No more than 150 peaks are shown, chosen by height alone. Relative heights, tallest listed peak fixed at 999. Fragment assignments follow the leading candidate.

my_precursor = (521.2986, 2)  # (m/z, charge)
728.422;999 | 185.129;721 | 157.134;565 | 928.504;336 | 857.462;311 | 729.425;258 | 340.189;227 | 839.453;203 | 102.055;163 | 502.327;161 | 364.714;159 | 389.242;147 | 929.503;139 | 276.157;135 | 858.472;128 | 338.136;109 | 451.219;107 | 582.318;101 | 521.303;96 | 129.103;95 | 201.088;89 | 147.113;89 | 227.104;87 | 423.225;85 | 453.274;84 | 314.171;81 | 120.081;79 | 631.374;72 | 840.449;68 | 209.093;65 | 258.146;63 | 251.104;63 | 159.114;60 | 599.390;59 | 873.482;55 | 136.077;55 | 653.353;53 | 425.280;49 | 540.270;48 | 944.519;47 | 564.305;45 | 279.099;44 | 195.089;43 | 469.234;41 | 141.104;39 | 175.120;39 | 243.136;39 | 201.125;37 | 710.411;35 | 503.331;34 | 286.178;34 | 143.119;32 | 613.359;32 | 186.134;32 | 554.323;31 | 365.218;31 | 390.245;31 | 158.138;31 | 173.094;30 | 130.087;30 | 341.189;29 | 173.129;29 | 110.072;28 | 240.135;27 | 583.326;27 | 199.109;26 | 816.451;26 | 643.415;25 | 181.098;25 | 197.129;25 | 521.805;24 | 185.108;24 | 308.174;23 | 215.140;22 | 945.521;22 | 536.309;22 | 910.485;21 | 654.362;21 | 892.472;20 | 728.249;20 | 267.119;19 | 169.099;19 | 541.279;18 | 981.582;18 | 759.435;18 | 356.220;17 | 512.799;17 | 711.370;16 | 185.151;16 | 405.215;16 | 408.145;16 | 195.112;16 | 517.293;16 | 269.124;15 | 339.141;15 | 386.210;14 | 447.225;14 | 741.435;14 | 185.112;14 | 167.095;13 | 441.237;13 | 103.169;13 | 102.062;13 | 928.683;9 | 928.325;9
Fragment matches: 102.055 (imm E), 129.103 (y1-H2O), 130.087 (y1-NH3), 147.113 (y1), 157.134 (a2), 158.138 (a2 13C), 173.094 (int AE-CO), 185.129 (b2), 186.134 (b2 13C), 199.109 (int EP-CO), 201.088 (int AE), 209.093 (int EP-H2O), 215.140 (int EL-CO), 227.104 (int EP), 243.136 (int EL), 258.146 (y2-H2O), 276.157 (y2), 286.178 (a3), 314.171 (b3), 340.189 (int PEL), 341.189 (int PEL 13C), 356.220 (int ELI), 364.714 (y6++), 365.218 (y6++ 13C), 389.242 (y3), 390.245 (y3 13C), 453.274 (int PELI), 469.234 (int EPEL), 502.327 (y4), 503.331 (y4 13C), 540.270 (b5), 582.318 (int PELIE), 583.326 (int PELIE 13C), 613.359 (y5-H2O), 631.374 (y5), 653.353 (b6), 654.362 (b6 13C), 710.411 (y6-H2O), 728.422 (y6), 729.425 (y6 13C), 839.453 (y7-H2O), 840.449 (y7-H2O 13C), 857.462 (y7), 858.472 (y7 13C), 910.485 (y8-H2O), 928.504 (y8), 929.503 (y8 13C)
Ranked matches:
  LAEPELIEK	0.99
PTMs: none
Intensity explained: 77%
Bond coverage: 8 of 8
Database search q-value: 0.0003
Peptide ends: one end was not made by the enzyme

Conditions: The sample: material: cells; genotype: wild type; treatment: electron donor: methanol; dose: 20 mM; medium: sulfate basal medium with cobalt and vitamin B12; time: mid-exponential phase. The proteins were cleaved with trypsin. The spectra come from Orbitrap Exploris 480, and fragmentation was by HCD.